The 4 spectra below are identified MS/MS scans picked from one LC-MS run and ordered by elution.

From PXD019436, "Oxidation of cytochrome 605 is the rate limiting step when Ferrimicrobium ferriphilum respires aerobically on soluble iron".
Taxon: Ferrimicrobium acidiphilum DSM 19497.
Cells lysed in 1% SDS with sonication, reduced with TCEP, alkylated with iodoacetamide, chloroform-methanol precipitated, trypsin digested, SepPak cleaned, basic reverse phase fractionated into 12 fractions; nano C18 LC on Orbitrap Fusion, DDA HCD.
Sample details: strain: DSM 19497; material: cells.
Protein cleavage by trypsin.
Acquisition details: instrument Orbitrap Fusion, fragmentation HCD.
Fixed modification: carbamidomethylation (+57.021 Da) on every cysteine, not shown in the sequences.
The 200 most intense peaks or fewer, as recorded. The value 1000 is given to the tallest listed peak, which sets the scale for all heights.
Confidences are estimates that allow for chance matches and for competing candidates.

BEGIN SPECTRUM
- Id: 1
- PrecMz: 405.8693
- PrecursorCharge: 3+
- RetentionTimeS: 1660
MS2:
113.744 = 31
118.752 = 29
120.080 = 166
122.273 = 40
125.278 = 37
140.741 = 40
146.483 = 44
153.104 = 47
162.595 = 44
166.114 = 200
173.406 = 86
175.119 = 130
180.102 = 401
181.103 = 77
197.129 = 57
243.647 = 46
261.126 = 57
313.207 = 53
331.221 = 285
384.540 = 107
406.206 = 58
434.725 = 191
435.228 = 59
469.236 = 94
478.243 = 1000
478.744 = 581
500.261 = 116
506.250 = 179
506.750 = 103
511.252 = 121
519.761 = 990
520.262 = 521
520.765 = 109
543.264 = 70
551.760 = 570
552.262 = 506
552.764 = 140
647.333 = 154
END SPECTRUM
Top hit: IM[Oxidation]SGFFADRR
Est. probability: 0.99
Other contenders: n/a
Precursor mass error: -0.5 ppm | Intensity explained: 80% | Species: Ferrimicrobium acidiphilum
Ions assigned: 478.243 -> y8++, 519.761 -> y9-CH4SO++, 478.744 -> y8++ M+1, 551.760 -> y9++, 520.262 -> y9-CH4SO++ M+1, 552.262 -> y9++ M+1, 331.221 -> y2, 166.114 -> y2++, 434.725 -> y7++, 120.080 -> F immonium, 647.333 -> y5-NH3, 552.764 -> y9++ M+2, 175.119 -> y1, 500.261 -> y4-NH3, 520.765 -> y9-CH4SO++ M+2, 384.540 -> prec-CH4SO+++, 469.236 -> y8-H2O++, 435.228 -> y7++ M+1, 197.129 -> b2-CH4SO, 261.126 -> b2

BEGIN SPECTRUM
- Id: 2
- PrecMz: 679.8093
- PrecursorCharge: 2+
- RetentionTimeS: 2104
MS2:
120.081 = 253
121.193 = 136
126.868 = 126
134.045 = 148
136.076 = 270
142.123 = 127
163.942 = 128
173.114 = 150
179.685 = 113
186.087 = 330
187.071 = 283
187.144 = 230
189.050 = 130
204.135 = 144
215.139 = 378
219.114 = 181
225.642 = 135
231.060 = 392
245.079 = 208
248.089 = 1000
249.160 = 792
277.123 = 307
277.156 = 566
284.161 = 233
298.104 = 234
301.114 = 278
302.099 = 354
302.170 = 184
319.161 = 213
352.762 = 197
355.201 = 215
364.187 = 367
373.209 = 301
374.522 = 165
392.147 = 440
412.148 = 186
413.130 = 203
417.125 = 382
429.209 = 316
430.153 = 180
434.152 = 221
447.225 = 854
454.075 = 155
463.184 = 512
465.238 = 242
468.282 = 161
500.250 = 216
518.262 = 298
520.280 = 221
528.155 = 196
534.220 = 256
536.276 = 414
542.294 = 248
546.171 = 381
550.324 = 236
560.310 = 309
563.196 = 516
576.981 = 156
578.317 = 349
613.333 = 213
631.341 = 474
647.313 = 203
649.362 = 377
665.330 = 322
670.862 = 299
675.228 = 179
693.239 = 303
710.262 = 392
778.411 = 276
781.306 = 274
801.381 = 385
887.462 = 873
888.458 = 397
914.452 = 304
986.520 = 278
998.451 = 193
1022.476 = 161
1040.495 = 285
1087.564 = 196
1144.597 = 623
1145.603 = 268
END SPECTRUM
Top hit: IYSTIAFEDAND
Est. probability: 0.99
Other contenders: n/a
Precursor mass error: +0.2 ppm | Intensity explained: 57% | Species: Ferrimicrobium acidiphilum
Ions assigned: 248.089 -> y2, 447.225 -> b4-H2O, 249.160 -> a2, 277.156 -> b2, 563.196 -> y5, 463.184 -> int(AFED), 631.341 -> b6-H2O, 392.147 -> int(FED), 710.262 -> y6, 231.060 -> y2-NH3, 417.125 -> y4-NH3, 546.171 -> y5-NH3, 215.139 -> int(TI), 649.362 -> b6, 364.187 -> b3, 302.099 -> y3-NH3, 578.317 -> b5, 186.087 -> int(AN), 560.310 -> b5-H2O, 693.239 -> y6-NH3, 373.209 -> int(STIA), 1040.495 -> b9, 187.071 -> int(DA), 301.114 -> y3-H2O, 778.411 -> b7-H2O, 781.306 -> y7, 136.076 -> Y immonium, 120.081 -> F immonium, 465.238 -> b4, 550.324 -> a5, 284.161 -> int(STI-H2O), 187.144 -> int(TI-CO), 434.152 -> y4, 245.079 -> int(ED), 302.170 -> int(STI), 219.114 -> int(AF), 1022.476 -> b9-H2O, 134.045 -> y1

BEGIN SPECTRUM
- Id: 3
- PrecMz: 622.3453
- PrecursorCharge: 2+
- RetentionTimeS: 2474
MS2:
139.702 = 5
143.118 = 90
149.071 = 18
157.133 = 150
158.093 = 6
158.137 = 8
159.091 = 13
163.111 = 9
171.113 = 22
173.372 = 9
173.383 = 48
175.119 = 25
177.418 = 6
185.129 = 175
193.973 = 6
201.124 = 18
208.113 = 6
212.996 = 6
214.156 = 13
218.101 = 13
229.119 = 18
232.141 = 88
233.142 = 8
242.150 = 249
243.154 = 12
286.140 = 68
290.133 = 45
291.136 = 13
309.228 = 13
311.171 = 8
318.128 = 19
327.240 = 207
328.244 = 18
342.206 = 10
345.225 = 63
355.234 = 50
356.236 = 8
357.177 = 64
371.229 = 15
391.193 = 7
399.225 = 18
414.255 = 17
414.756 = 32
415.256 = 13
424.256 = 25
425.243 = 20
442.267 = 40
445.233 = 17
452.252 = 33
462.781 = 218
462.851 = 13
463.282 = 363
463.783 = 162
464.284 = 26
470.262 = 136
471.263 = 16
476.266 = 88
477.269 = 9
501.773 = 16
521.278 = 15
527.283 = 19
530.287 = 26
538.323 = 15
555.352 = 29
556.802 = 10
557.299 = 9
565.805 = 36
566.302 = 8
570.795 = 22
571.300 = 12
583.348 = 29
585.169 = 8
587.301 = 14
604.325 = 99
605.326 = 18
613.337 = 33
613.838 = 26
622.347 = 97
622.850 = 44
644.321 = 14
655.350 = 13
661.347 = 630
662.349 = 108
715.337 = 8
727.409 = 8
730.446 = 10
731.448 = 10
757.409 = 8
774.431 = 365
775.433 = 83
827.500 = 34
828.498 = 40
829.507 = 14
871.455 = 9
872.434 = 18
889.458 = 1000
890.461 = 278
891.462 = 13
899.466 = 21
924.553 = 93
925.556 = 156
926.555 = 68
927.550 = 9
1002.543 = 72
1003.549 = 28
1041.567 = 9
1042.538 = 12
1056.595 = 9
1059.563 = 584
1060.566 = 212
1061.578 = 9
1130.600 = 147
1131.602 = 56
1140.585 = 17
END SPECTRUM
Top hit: LAGIDLGQMLGR
Est. probability: 0.99
Other contenders: n/a
Precursor mass error: +0.5 ppm | Intensity explained: 77% | Species: Ferrimicrobium acidiphilum
Ions assigned: 889.458 -> y8, 661.347 -> y6, 1059.563 -> y10, 774.431 -> y7, 890.461 -> y8 M+1, 242.150 -> b3, 1060.566 -> y10 M+1, 327.240 -> a4, 185.129 -> b2, 157.133 -> a2, 1130.600 -> y11, 470.262 -> b5, 662.349 -> y6 M+1, 604.325 -> y5, 622.347 -> prec++, 143.118 -> int(GI-CO), 476.266 -> y4, 232.141 -> y2, 775.433 -> y7 M+1, 1002.543 -> y9, 286.140 -> int(GID), 357.177 -> int(AGID), 345.225 -> y3, 1131.602 -> y11 M+1, 355.234 -> b4, 622.850 -> prec++ M+1, 442.267 -> a5, 565.805 -> y11++, 613.337 -> prec-H2O++, 452.252 -> b5-H2O, 583.348 -> b6, 555.352 -> a6, 1003.549 -> y9 M+1, 530.287 -> y10++, 613.838 -> prec-H2O++ M+1, 175.119 -> y1, 171.113 -> int(GI), 899.466 -> b9, 399.225 -> int(GIDL), 201.124 -> int(ID-CO), 229.119 -> int(ID), 328.244 -> a4 M+1, 605.326 -> y5 M+1, 872.434 -> y8-NH3, 445.233 -> y8++, 471.263 -> b5 M+1, 501.773 -> y9++, 521.278 -> y10-H2O++, 587.301 -> y5-NH3, 644.321 -> y6-NH3, 214.156 -> a3, 891.462 -> y8 M+2, 1042.538 -> y10-NH3, 243.154 -> b3 M+1, 556.802 -> y11-H2O++, 871.455 -> y8-H2O, 477.269 -> y4 M+1, 757.409 -> y7-NH3, 356.236 -> b4 M+1, 566.302 -> y11++ M+1, 233.142 -> y2 M+1, 158.137 -> a2 M+1, 158.093 -> y1-NH3
Another precursor seems to contribute: WMPPLIISER [z=2] - 318.128 -> b2, 391.193 -> y3, 730.446 -> y6, 827.500 -> y7, 924.553 -> y8

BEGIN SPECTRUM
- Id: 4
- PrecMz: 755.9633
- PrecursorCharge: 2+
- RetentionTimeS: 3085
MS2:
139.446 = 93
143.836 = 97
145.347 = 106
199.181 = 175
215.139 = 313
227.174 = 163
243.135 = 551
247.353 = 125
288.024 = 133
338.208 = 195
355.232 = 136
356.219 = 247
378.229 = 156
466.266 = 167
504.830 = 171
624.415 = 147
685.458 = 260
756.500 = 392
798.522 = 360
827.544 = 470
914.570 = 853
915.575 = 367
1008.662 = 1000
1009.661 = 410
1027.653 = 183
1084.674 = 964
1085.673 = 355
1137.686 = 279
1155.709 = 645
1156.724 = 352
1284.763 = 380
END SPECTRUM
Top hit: ELLAGLSAAAALLLGK
Est. probability: 0.90
Other contenders: n/a
Precursor mass error: -0.6 ppm | Intensity explained: 59% | Species: Ferrimicrobium acidiphilum
Ions assigned: 1084.674 -> y12, 914.570 -> y10, 1155.709 -> y13, 243.135 -> b2, 827.544 -> y9, 915.575 -> y10 M+1, 1085.673 -> y12 M+1, 215.139 -> a2, 685.458 -> y7, 356.219 -> b3, 338.208 -> b3-H2O, 1027.653 -> y11, 199.181 -> int(LL-CO), 466.266 -> b5-H2O, 227.174 -> int(LL), 355.232 -> int(LLAG)